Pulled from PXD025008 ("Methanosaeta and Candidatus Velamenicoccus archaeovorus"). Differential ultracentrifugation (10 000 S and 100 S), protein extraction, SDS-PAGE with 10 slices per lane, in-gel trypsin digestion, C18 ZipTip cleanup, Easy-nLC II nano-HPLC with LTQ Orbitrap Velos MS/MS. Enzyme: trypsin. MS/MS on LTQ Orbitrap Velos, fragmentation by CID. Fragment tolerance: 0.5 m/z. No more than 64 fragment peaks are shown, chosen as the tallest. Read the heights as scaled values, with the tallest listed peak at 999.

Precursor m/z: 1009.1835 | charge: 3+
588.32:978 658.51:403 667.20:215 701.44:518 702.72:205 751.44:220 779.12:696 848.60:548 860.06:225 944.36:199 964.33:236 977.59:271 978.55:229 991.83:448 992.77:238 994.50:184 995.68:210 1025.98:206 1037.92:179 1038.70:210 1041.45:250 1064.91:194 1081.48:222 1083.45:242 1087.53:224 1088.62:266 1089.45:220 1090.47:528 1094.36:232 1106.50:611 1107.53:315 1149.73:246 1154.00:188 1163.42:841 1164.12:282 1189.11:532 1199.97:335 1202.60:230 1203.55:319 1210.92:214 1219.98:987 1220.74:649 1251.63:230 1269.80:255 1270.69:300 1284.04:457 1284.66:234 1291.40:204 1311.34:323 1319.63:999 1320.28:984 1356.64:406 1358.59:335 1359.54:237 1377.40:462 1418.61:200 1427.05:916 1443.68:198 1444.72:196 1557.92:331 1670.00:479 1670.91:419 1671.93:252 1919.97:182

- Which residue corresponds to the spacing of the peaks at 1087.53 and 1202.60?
  Measured gap 115.07 versus residue mass 115.03: a match to aspartate (D).

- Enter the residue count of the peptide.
  25 residues in total.

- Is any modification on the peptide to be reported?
  Affirmative: oxidation on M5.

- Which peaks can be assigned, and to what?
  y5 = 588.32; y6 +L = 701.44; y7 +F = 848.60; y8 +E = 977.59; y9 +E = 1106.50; y11 +SY = 1356.64; y18^2+ = 1083.45; y20^2+ +PN = 1189.11; b9 = 1087.53; b10 +D = 1202.60; b12 +LQ = 1443.68; b13^2+ +L = 779.12; b14 +L = 1670.00; b16 +SY = 1919.97; b19^2+ +EEF = 1163.42; b20^2+ +L = 1219.98; b21^2+ +Q = 1284.04; b22^2+ +A = 1319.63; y9-H2O = 1088.62; y10-H2O = 1251.63; b19-H2O^2+ = 1154.00; b20-H2O^2+ = 1210.92; y9-H2O isotope = 1089.45; y9 isotope = 1107.53; b12 isotope = 1444.72; b14 isotope = 1670.91

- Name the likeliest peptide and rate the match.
  EIYPM(+15.99)PNLLDLQLLSYEEFLQADVR
Probability correct: 0.99

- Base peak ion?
  The ion at m/z 1319.63 is b22^2+, corresponding to the first 22 residues (EIYPMPNLLDLQLLSYEEFLQA), charge 2+.

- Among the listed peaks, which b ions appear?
  b9, b10, b12, b13, b14, b16, b19, b20, b21 and b22.